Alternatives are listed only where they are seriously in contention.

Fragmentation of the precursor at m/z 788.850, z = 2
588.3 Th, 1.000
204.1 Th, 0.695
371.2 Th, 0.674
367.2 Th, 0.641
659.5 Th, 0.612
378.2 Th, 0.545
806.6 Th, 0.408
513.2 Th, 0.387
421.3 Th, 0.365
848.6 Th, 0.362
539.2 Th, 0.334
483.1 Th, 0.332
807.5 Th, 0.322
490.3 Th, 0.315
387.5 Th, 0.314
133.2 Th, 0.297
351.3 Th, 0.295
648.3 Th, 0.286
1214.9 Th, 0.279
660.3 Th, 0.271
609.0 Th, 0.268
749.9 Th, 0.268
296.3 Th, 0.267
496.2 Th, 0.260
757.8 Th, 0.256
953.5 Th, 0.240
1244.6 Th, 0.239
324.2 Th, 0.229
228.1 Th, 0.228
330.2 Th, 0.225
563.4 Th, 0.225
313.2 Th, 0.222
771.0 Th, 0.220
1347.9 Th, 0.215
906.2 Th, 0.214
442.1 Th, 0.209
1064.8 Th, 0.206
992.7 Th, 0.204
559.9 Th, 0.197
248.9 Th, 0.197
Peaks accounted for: 378.2 [y(3)]; 588.3 [y(5)]; 659.5 [y(6)]; 330.2 [y(6)²⁺]; 806.6 [y(7)]; 953.5 [y(8)]; 204.1 [b(1)]; 367.2 [b(2)]; 496.2 [b(3)]; 660.3 [y(6)+i]
Best hit: (+43.01)-C(+57.02)YEQFFAPLC(+57.02)AK
Estimated confidence: good
Other possibilities: none in contention
Chemical formula: C71H101N17O20S2 | Monoisotopic mass: 1575.6850 Da | Share of listed intensity explained: 37% | Cleavages seen: 8 of 11 | Taxon: Homo sapiens | Measured neutral mass: 1575.685 Da

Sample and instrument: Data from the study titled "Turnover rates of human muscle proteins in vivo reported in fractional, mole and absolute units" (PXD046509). The origin of the sample is Homo sapiens. Experimental condition: material: vastus lateralis muscle; clinical group: healthy, physically active; treatment: daily deuterium oxide (D2O) intake; time: day 8 of D2O intake. enzyme=trypsin. How were the spectra acquired? On Q Exactive HF, using HCD. MS2 resolution: low (0.5 m/z tolerance).